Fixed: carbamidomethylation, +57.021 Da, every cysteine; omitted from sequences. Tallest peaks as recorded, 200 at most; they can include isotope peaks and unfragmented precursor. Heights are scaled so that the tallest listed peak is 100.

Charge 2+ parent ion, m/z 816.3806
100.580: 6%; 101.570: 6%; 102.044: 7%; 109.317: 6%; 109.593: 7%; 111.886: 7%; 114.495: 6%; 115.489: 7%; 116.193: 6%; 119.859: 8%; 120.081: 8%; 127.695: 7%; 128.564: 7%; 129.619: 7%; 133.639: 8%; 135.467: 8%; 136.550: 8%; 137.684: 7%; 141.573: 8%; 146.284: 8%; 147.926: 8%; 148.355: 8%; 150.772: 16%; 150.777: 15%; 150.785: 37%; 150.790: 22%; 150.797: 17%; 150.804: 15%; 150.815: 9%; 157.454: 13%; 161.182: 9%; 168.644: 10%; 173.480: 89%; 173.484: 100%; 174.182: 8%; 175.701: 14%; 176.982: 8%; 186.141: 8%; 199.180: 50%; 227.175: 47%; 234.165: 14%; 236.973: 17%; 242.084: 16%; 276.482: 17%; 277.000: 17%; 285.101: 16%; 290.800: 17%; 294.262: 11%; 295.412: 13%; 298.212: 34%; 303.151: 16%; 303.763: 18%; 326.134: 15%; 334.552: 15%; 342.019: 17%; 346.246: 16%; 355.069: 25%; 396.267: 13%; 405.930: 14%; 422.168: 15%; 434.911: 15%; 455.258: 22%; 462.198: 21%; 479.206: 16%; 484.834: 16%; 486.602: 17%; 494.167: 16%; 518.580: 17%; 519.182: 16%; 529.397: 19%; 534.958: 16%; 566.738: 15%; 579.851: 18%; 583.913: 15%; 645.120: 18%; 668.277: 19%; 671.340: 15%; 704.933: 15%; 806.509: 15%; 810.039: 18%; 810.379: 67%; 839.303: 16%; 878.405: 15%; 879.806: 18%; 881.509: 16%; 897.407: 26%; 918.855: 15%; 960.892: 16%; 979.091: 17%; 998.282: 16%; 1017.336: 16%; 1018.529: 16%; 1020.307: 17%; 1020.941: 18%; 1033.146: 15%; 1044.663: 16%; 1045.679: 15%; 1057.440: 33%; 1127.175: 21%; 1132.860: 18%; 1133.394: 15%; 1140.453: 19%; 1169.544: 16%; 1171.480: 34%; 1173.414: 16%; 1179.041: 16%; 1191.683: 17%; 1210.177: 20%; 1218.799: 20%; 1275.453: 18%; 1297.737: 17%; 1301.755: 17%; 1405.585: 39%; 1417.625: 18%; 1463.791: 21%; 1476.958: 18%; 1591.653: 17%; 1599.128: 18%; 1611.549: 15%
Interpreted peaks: y6 (810.379), y7 +S (897.407), y8 +C (1057.440), y9 +N (1171.480), y11 +AY (1405.585), b2 +LL (227.175), b3 +A (298.212), y3-NH3 (462.198), a2 (199.180), Imm-F (120.081)
Ranking:
1) LLAYNCSPSFNW(diox)K (strong, 85%)
Modified residues: dioxidation on W12; Monoisotopic mass: 1630.7450 Da; Precursor error: +1.0 ppm; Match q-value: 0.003; Order taken from the database: P8-K13

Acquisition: Taxon: Chlamydomonas reinhardtii. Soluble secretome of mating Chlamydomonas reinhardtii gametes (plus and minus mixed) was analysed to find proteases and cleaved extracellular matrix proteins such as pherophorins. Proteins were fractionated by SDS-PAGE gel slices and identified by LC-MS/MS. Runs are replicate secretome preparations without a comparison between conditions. Recorded for this sample: material: soluble secretome of mating gametes; extract: SDS-PAGE gel slice, tryptic digest. enzyme=trypsin. Recorded with HCD fragmentation (instrument: Orbitrap Fusion).